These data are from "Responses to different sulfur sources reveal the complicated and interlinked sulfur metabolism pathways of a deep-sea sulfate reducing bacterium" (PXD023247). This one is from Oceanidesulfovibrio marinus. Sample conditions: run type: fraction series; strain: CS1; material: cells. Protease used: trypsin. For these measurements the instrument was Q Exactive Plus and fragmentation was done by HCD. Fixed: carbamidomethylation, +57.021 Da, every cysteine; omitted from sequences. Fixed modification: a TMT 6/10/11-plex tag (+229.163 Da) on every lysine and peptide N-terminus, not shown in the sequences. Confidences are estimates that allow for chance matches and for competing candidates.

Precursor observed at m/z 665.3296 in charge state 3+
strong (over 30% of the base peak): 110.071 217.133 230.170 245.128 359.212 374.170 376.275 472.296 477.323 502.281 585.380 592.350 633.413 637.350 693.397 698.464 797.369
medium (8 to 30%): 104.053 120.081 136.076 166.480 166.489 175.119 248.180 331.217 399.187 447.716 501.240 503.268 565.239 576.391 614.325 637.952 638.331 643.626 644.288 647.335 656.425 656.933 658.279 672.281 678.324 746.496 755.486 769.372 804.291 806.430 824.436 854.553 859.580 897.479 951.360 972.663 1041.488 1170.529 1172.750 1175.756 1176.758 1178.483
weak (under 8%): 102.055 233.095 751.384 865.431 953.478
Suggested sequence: ESGYMPFEMTDTK - 99%
Theoretical neutral mass: 1992.9578 Da
Mass error: +4.6 ppm
Explained intensity: 40%
Source protein: Amino acid ABC transporter substrate-binding protein (DQK91_19230, A0A6P1ZBH2)
Neutral mass: 1992.967 Da
Cleavage: one end was not made by the enzyme
Residues the ladder does not order: S2-G3, Y4-M5, P6-F7
Ion assignments:
ion	m/z
y1	376.275
y2	477.323
y3	592.350
y4	693.397
y5	824.436
y6	953.478
b1	359.212
b3	503.268
b5	797.369
b7	1041.488
b8	1170.529
y5-H2O	806.430
a1	331.217
a5	769.372
internal-PFE	374.170
imm. E	102.055
imm. M	104.053
imm. F	120.081
imm. Y	136.076
tag ion	230.170